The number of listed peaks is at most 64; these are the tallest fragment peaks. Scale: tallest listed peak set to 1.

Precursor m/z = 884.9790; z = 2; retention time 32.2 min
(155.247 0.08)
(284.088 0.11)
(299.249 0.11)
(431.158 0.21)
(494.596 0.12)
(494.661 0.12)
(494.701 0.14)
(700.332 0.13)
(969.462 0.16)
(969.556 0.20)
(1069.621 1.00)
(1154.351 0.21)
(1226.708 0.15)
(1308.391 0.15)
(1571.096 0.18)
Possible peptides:
1. M(+15.99)PDAIGVPIESIQAAIK (60%)
Annotated peaks:
  1069.621 y10
  431.158 b4
  700.332 b7

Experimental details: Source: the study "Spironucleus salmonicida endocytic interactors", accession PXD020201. The sample was prepared from Spironucleus salmonicida. The study looks at the endocytic system of Giardia lamblia and related metamonads, including clathrin heavy chain (CHC) and light chain across lineages. For Spironucleus salmonicida, HA-tagged CHC interactors were identified by native (non-cross-linked) co-immunoprecipitation, with co-IPs from non-transgenic wild-type parasites as controls. Recorded for this sample: extract: native anti-HA co-immunoprecipitation eluate. The peptides result from digestion with trypsin. Source instrument: Orbitrap Fusion Lumos.